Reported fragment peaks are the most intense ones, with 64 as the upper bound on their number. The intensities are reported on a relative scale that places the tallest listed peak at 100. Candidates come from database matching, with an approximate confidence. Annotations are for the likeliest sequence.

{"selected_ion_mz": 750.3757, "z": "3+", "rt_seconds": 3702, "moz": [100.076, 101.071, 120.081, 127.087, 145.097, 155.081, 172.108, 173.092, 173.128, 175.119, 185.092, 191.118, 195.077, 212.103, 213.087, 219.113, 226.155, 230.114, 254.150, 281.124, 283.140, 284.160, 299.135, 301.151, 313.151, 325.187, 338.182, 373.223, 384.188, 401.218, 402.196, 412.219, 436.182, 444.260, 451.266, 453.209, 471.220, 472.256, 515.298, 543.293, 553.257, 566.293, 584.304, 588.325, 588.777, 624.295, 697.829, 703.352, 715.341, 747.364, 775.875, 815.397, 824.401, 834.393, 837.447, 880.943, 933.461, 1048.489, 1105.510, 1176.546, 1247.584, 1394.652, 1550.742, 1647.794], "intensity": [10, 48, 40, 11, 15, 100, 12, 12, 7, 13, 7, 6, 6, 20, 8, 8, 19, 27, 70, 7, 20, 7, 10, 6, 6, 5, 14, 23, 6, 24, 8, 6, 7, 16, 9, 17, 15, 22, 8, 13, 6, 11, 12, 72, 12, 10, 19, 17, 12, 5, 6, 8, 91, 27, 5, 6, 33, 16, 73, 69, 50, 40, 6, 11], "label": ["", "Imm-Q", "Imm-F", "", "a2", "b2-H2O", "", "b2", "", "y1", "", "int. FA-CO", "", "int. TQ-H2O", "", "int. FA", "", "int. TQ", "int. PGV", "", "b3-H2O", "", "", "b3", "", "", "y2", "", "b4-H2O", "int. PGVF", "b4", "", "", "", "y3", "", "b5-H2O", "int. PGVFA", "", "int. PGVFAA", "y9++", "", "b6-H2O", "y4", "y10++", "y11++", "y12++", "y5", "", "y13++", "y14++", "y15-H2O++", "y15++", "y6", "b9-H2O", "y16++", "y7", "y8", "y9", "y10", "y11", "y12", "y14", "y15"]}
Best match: ATQTSIPGVFAAGDVMDHIYR, probability 99%
Modifications: none; Mass error: +4.7 ppm; Share of listed intensity explained: 83%; Backbone bonds with an ion: 19 of 20; Measured neutral mass: 2248.105 Da; Cleavage: one end was not made by the enzyme; Residues the ladder does not order: A1-T2

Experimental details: Peptides were produced with trypsin as the protease. The method of fragmentation was HCD.